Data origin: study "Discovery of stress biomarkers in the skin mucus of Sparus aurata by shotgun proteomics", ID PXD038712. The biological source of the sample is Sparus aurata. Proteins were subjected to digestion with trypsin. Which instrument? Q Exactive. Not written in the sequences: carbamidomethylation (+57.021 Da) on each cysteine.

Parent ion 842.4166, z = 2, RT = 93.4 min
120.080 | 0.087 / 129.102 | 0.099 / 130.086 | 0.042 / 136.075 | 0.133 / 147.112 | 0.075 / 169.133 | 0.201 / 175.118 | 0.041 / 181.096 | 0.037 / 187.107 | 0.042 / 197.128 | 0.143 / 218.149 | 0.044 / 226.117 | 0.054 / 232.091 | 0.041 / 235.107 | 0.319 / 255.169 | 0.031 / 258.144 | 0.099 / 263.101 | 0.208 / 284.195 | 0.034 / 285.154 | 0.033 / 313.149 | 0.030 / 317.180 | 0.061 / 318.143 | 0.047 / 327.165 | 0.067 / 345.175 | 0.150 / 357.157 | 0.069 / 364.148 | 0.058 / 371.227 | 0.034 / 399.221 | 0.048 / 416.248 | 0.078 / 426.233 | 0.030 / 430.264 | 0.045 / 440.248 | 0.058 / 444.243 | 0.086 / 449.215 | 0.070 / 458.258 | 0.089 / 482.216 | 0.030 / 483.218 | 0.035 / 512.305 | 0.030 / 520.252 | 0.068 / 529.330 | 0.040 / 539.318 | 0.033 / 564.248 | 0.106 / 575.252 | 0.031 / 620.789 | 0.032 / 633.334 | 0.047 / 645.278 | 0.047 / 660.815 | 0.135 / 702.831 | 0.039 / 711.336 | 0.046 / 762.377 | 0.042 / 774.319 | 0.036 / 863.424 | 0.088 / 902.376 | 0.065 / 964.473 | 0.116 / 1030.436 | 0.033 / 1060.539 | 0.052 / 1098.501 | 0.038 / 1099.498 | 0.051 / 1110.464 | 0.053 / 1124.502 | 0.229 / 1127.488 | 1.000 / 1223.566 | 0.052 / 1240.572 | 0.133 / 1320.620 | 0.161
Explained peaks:
  175.118 y1 +R
  482.216 y3 +CF
  645.278 y4 +Y
  774.319 y5 +E
  902.376 y6 +Q
  1030.436 y7 +Q
  1127.488 y8 +P
  564.248 y8++
  1240.572 y9 +L
  620.789 y9++
  187.107 b2 +VS
  444.243 b5 +SGL
  1110.464 y8-NH3
  313.149 b4-H2O
  426.233 b5-H2O
  539.318 b6-H2O
  416.248 a5
  232.091 SSG internal
  258.144 SGL internal
  284.195 GLL internal
  345.175 SSGL internal
  371.227 SGLL internal
  483.218 PQQE internal
  120.080 imm(F)
  136.075 imm(Y)
Leading candidate: VSSGLLPQQEYCFR
Confidence: fairly high, 90%
Other candidates: nothing close
Modified residues: only the fixed ones
Chemical formula: C74H114N20O23S
Matched intensity: 44%
Bonds covered: 9 of 13
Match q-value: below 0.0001
Taxon: Sparus aurata
Neutral mass: 1682.819 Da
Residues the ladder does not order: V1-S2, S3-L5, C12-F13
Probably co-isolated: DFTPVCTTELACAAK, 2+, precursor 842.38. Ions: y1 147.112, y2 218.149, b2 263.101, b3 364.148, y4 449.215, y5 520.252, y6 633.334, y7 762.377, y8 863.424, y9 964.473, y10 1124.502, y11 1223.566, y12 1320.620